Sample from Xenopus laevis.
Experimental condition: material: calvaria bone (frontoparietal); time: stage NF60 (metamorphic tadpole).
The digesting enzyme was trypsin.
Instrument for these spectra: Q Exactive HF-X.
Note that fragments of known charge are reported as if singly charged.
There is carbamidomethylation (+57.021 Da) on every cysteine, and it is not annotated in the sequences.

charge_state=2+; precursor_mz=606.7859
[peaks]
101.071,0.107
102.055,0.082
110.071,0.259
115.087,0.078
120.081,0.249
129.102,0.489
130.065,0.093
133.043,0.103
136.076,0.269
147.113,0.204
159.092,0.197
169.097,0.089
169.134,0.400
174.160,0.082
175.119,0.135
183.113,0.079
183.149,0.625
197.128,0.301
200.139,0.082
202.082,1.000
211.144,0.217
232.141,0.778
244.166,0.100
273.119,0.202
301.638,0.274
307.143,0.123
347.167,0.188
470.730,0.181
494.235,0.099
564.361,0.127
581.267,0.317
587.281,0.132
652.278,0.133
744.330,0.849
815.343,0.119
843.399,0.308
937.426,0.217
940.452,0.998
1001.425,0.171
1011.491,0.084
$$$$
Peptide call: SNAPVYSFN[Deamidated]GR (near certain, 99%)
Mods: deamidation on N9 | Chemical formula: C53H77N15O18 | Calculated monoisotopic mass: 1211.5571 Da | Bond coverage: 9 of 10 | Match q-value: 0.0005
Ions assigned: 120.081: immonium F; 136.076: immonium Y; 169.097: internal AP; 169.134: internal PV-CO; 175.119: y1; 197.128: internal PV; 202.082: b2; 232.141: y2; 273.119: b3; 347.167: y3; 470.730: y8(2+); 494.235: y4; 581.267: y5; 744.330: y6; 843.399: y7; 940.452: y8; 1011.491: y9